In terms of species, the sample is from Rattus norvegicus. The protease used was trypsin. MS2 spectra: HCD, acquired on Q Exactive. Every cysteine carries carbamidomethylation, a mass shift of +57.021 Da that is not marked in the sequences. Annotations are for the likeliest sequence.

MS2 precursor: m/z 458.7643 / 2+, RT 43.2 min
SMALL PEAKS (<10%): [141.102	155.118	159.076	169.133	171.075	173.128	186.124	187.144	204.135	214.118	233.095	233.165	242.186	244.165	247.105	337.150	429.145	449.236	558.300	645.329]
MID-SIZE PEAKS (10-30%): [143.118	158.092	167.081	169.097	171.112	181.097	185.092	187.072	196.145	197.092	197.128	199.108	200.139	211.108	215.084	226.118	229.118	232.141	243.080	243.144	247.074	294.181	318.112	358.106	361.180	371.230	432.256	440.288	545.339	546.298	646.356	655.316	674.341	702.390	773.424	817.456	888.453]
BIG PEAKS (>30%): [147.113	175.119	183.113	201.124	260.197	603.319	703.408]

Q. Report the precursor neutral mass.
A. 915.514 Da, the result of (m/z minus 1.00728) times 2.

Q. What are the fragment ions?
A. 175.119 -> y1, 432.256 -> y4, 545.339 -> y5, 703.408 -> y7, 817.456 -> y8, 214.118 -> b2, 158.092 -> y1-NH3, 197.092 -> b2-NH3, 186.124 -> a2, 243.144 -> a3

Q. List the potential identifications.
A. VNGTLAVSR
Match confidence: 99%